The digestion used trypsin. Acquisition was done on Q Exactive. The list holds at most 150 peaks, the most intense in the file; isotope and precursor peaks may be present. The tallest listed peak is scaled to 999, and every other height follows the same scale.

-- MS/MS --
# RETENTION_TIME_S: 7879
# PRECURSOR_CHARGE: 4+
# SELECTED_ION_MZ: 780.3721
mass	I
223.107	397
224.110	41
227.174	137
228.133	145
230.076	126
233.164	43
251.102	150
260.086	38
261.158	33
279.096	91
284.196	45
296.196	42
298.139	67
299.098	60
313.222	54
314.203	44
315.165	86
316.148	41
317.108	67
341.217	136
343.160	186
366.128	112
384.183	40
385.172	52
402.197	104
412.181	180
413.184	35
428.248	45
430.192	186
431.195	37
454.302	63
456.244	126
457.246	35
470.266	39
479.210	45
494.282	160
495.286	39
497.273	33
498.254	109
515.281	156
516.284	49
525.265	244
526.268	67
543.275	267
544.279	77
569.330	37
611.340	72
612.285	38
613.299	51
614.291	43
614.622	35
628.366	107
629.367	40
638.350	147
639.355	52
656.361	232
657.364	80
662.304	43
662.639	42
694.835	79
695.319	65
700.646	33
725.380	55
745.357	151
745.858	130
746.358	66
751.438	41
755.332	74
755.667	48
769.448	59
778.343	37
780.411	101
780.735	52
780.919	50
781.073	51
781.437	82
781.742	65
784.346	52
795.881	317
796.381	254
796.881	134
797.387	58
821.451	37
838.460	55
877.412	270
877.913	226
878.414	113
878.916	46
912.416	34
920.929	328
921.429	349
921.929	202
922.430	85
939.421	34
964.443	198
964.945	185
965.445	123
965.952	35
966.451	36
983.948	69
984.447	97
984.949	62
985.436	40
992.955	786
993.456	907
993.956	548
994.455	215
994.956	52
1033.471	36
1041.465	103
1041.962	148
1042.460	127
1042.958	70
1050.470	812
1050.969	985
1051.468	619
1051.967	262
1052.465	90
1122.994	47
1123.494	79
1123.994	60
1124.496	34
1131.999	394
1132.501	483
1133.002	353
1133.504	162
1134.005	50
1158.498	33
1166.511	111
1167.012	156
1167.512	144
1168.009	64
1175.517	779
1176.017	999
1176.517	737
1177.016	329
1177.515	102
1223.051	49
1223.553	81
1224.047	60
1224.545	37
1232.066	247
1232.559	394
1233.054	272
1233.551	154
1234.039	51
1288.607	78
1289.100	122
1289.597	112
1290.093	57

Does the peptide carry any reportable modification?
No reportable modification.

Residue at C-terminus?
Arginine (R).

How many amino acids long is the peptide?
The peptide is 27 residues long.

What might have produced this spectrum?
1) LSDGGLLLSYDGSSYTTYMKEEVDRYR, probability 99%

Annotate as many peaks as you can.
int(SY-CO) = 223.107, int(SY-CO) M+1 = 224.110, int(LL) = 227.174, int(GGL) = 228.133, int(DGG) = 230.076, int(SY) = 251.102, int(SDG) = 260.086, int(YD) = 279.096, int(GLL) = 284.196, b3-H2O = 298.139, b3 = 316.148, int(SDGG) = 317.108, int(GGLL) = 341.217, int(DGGL) = 343.160, int(SYD) = 366.128, a5 = 402.197, b5-H2O = 412.181, b5-H2O M+1 = 413.184, b5 = 430.192, b5 M+1 = 431.195, int(LSYD) = 479.210, y3 = 494.282, y3 M+1 = 495.286, a6 = 515.281, a6 M+1 = 516.284, b6-H2O = 525.265, b6-H2O M+1 = 526.268, b6 = 543.275, b6 M+1 = 544.279, y9^2 = 613.299, y14^3 = 614.291, y14^3 M+1 = 614.622, a7 = 628.366, a7 M+1 = 629.367, b7-H2O = 638.350, b7-H2O M+1 = 639.355, b7 = 656.361, b7 M+1 = 657.364, y16^3 = 662.304, y16^3 M+1 = 662.639, y10^2 = 694.835, y17^3 = 700.646, y11^2 = 745.357, y11^2 M+1 = 745.858, y11^2 M+2 = 746.358, b8-H2O = 751.438, b8 = 769.448, y12^2 = 795.881, y12^2 M+1 = 796.381, y12^2 M+2 = 796.881, y12^2 M+3 = 797.387, b9-H2O = 838.460, y13^2 = 877.412, y13^2 M+1 = 877.913, y13^2 M+2 = 878.414, y13^2 M+3 = 878.916, y14-NH3^2 = 912.416, y14^2 = 920.929, y14^2 M+1 = 921.429, y14^2 M+2 = 921.929, y14^2 M+3 = 922.430, y15^2 = 964.443, y15^2 M+1 = 964.945, y15^2 M+2 = 965.445, y15^2 M+3 = 965.952, y16-H2O^2 = 983.948, y16-NH3^2 = 984.447, y16-NH3^2 M+1 = 984.949, y16^2 = 992.955, y16^2 M+1 = 993.456, y16^2 M+2 = 993.956, y16^2 M+3 = 994.455, y17-H2O^2 = 1041.465, y17-NH3^2 = 1041.962, y17-NH3^2 M+1 = 1042.460, y17-NH3^2 M+2 = 1042.958, y17^2 = 1050.470, y17^2 M+1 = 1050.969, y17^2 M+2 = 1051.468, y17^2 M+3 = 1051.967, y18-H2O^2 = 1122.994, y18-NH3^2 = 1123.494, y18-NH3^2 M+1 = 1123.994, y18-NH3^2 M+2 = 1124.496, y18^2 = 1131.999, y18^2 M+1 = 1132.501, y18^2 M+2 = 1133.002, y18^2 M+3 = 1133.504, y19-H2O^2 = 1166.511, y19-H2O^2 M+1 = 1167.012, y19-H2O^2 M+2 = 1167.512, y19-H2O^2 M+3 = 1168.009, y19^2 = 1175.517, y19^2 M+1 = 1176.017, y19^2 M+2 = 1176.517, y19^2 M+3 = 1177.016, y20-H2O^2 = 1223.051, y20-NH3^2 = 1223.553, y20-NH3^2 M+1 = 1224.047, y20-NH3^2 M+2 = 1224.545, y20^2 = 1232.066, y20^2 M+1 = 1232.559, y20^2 M+2 = 1233.054, y20^2 M+3 = 1233.551, y21^2 = 1288.607, y21^2 M+1 = 1289.100, y21^2 M+2 = 1289.597, y21^2 M+3 = 1290.093

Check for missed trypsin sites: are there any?
It contains 2, located after K20 and R25.

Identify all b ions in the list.
b3, b5, b6, b7 and b8.

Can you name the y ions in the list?
y3, y9, y10, y11, y12, y13, y14, y15, y16, y17, y18, y19, y20 and y21.

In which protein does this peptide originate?
Acetyl-CoA carboxylase 1 (ACACA, Q13085, Homo sapiens), residues 709 to 735; the same sequence is also encoded elsewhere (other genes: 1).